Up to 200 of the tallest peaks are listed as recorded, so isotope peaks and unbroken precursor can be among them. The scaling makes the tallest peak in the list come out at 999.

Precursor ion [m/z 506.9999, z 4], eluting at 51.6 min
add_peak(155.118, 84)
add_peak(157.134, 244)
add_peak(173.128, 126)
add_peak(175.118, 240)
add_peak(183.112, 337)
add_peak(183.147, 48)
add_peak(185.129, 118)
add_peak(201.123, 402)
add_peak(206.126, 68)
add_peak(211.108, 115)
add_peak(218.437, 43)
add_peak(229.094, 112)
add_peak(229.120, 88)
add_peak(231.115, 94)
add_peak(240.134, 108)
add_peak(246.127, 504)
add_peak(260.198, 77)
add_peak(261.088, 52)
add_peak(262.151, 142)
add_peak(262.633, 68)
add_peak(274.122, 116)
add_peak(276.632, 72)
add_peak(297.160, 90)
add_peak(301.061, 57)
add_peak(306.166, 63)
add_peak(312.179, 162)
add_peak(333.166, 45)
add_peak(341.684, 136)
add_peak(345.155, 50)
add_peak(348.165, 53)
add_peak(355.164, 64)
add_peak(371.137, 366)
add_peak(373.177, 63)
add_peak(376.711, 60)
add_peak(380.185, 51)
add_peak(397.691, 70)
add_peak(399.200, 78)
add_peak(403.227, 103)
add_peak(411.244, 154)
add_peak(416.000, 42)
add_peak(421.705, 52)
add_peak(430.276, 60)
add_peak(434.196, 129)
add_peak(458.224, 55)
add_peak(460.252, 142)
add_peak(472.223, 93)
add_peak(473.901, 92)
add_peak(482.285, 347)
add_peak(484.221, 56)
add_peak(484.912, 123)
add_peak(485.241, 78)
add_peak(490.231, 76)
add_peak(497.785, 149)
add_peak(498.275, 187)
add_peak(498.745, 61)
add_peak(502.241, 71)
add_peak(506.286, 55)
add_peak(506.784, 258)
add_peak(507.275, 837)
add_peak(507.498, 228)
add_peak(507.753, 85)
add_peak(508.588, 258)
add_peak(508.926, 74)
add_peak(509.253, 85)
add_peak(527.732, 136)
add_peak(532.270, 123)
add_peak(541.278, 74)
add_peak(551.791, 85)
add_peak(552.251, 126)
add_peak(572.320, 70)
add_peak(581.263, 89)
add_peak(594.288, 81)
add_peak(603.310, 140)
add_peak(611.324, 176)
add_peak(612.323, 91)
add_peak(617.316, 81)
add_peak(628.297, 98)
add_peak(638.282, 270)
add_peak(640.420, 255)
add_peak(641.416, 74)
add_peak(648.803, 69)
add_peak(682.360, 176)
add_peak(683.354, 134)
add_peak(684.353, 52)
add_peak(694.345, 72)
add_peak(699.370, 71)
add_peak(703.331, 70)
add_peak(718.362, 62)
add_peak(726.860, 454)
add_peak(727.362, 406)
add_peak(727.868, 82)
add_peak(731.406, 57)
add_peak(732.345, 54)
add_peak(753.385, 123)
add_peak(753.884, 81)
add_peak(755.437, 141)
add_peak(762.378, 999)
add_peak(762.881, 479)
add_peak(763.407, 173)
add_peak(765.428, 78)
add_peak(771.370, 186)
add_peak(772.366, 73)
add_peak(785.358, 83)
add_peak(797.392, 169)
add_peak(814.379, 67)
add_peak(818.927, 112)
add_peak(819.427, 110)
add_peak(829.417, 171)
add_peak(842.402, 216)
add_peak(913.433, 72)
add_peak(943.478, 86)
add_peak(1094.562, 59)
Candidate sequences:
  EVC[+57.0215]LASDRPTVDAEAVHR (confidence 99%)
Chemical formula: C83H137N27O30S
Monoisotopic mass: 2023.9745 Da
Precursor error: -2.0 ppm
Share of listed intensity explained: 48%
Backbone bonds with an ion: 13 of 17
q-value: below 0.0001
Order not fixed by the main ion series: E1-V2, D7-R8, P9-V11
Peak identities:
762.378,y14^2
246.127,internal-C[+57.0215]L-CO
762.881,y14^2 isotope
726.860,y13^2
727.362,y13^2 isotope
201.123,a2
371.137,b3-H2O
482.285,y4
157.134,internal-LA-CO
175.118,y1
682.360,y6
611.324,y5
797.392,y7
312.179,y2
411.244,y3
341.684,y6^2
683.354,y12^2
484.912,y13^3
753.385,y14-H2O^2
185.129,internal-LA
274.122,internal-C[+57.0215]L
211.108,b2-H2O
818.927,y15^2
819.427,y15^2 isotope
612.323,y5 isotope
297.160,y5-H2O^2
229.120,b2
727.868,y13^2 2nd isotope
617.316,y11-NH3^2
753.884,y14-H2O^2 isotope
594.288,y5-NH3
399.200,y7^2
913.433,b8-H2O
502.241,b4
206.126,y3^2
306.166,y5^2
718.362,y13-NH3^2
1094.562,y10
484.221,b4-H2O
333.166,y6-NH3^2

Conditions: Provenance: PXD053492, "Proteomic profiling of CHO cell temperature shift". Sample species: Cricetulus griseus. Conditions of this sample: strain: CHO-K1 (monoclonal antibody producing); material: cells; medium: SFM-II; treatment: 37 °C (no shift). Digested with trypsin. The mass spectrometer used was Orbitrap Eclipse, with HCD as the fragmentation method.